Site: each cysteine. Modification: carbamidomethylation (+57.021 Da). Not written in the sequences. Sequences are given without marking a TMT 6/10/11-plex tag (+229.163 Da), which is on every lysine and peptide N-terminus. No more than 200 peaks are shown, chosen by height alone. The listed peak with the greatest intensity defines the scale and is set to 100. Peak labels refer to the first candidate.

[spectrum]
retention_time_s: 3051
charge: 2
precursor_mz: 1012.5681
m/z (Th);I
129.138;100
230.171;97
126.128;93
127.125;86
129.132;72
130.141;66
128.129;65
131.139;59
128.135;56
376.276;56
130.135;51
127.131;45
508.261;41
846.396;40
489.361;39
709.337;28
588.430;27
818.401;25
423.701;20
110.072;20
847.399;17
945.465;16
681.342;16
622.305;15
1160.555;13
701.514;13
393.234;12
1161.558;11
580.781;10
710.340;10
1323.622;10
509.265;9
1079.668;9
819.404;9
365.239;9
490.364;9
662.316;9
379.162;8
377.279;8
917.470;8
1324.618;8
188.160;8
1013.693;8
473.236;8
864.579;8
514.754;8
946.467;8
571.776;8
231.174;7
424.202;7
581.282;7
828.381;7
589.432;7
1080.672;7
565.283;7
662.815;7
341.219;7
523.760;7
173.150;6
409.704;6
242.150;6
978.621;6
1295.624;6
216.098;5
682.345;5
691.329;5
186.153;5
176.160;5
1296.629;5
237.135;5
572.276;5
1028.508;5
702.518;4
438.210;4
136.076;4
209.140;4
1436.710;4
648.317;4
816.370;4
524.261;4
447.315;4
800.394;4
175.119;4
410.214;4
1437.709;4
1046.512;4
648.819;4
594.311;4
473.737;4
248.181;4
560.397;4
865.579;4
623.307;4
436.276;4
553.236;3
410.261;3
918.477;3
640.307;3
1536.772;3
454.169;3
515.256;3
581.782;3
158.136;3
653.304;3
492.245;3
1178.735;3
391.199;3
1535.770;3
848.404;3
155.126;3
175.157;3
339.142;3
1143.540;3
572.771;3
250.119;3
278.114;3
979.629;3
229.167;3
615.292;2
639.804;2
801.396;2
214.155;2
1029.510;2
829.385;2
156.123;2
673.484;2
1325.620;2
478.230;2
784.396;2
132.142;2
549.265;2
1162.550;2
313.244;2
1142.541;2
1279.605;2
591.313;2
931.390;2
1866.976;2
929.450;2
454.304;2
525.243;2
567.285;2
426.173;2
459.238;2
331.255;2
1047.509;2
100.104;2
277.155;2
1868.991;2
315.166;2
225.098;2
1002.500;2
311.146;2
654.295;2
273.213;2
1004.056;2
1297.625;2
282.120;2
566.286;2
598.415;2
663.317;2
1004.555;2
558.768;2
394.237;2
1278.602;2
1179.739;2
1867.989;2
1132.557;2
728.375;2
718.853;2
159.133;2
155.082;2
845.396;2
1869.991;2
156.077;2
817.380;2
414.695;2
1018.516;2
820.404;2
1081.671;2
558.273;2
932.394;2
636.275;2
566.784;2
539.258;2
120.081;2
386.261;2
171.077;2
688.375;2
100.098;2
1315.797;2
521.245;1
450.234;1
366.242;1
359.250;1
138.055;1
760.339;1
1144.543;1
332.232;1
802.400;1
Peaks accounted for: 376.28 [y(1)], 489.36 [y(2)], 588.43 [y(3)], 701.51 [y(4)], 864.58 [y(5)], 978.62 [y(6)], 1079.67 [y(7)], 1178.74 [y(8)], 1315.80 [y(9)], 393.23 [b(1)], 508.26 [b(2)], 565.28 [b(3)], 622.31 [b(4)], 709.34 [b(5)], 846.40 [b(6)], 945.47 [b(7)], 473.24 [b(7)^2], 1046.51 [b(8)], 523.76 [b(8)^2], 1160.56 [b(9)], 580.78 [b(9)^2], 1323.62 [b(10)], 662.32 [b(10)^2], 1436.71 [b(11)], 718.85 [b(11)^2], 1535.77 [b(12)], 359.25 [y(1)-NH3], 691.33 [b(5)-H2O], 828.38 [b(6)-H2O], 1028.51 [b(8)-H2O], 514.75 [b(8)-H2O^2], 1142.54 [b(9)-H2O], 571.78 [b(9)-H2O^2], 653.30 [b(10)-H2O^2], 365.24 [a(1)], 594.31 [a(4)], 681.34 [a(5)], 818.40 [a(6)], 917.47 [a(7)], 1018.52 [a(8)], 1132.56 [a(9)], 1295.62 [a(10)], 1004.06 [precursor-NH3^2], 209.14 [HV-CO internal], 216.10 [TN internal], 225.10 [SH internal], 237.14 [HV internal], 250.12 [NY-CO internal], 277.16 [YI internal], 278.11 [NY internal], 282.12 [GSH internal], 315.17 [VTN internal], 339.14 [GGSH internal], 379.16 [TNY internal], 391.20 [NYI internal], 478.23 [VTNY internal], 492.25 [TNYI internal], 110.07 [imm H], 136.08 [imm Y], 230.17 [intact tag], 126.13 [reporter], 127.13 [reporter], 127.13 [reporter], 128.13 [reporter], 128.14 [reporter], 129.13 [reporter], 129.14 [reporter], 130.14 [reporter], 130.14 [reporter], 131.14 [reporter], 132.14 [reporter+i], 231.17 [intact tag+i], 366.24 [a(1)+i], 377.28 [y(1)+i], 394.24 [b(1)+i], 473.74 [b(7)^2+i], 490.36 [y(2)+i], 509.27 [b(2)+i], 515.26 [b(8)-H2O^2+i], 524.26 [b(8)^2+i], 566.29 [b(3)+i], 572.28 [b(9)-H2O^2+i], 581.28 [b(9)^2+i], 581.78 [b(9)^2+2i], 589.43 [y(3)+i], 623.31 [b(4)+i], 662.82 [b(10)^2+i], 663.32 [b(10)^2+2i], 682.35 [a(5)+i], 702.52 [y(4)+i], 710.34 [b(5)+i], 819.40 [a(6)+i], 820.40 [a(6)+2i], 829.39 [b(6)-H2O+i], 847.40 [b(6)+i], 848.40 [b(6)+2i], 865.58 [y(5)+i], 918.48 [a(7)+i], 946.47 [b(7)+i], 979.63 [y(6)+i], 1004.56 [precursor-NH3^2+i], 1029.51 [b(8)-H2O+i], 1047.51 [b(8)+i], 1080.67 [y(7)+i], 1081.67 [y(7)+2i], 1143.54 [b(9)-H2O+i], 1144.54 [b(9)-H2O+2i], 1161.56 [b(9)+i], 1179.74 [y(8)+i], 1296.63 [a(10)+i], 1297.63 [a(10)+2i], 1324.62 [b(10)+i], 1325.62 [b(10)+2i], 1437.71 [b(11)+i], 1536.77 [b(12)+i]
Putative peptide: YDGGSHVTNYIVLK (prob. 99%)
Elemental formula: C87[13C]8H148N20[15N]2O26
Explained intensity: 86%
Protein: Titin (Ttn, A2ASS6)
Precursor neutral mass: 2023.122 Da
Stretches of unproven order: none

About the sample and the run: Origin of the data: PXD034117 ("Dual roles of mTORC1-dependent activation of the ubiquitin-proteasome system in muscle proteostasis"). Material from Mus musculus was analysed. Sample details: material: skeletal muscle. The protease here was trypsin. For these measurements the instrument was Q Exactive HF.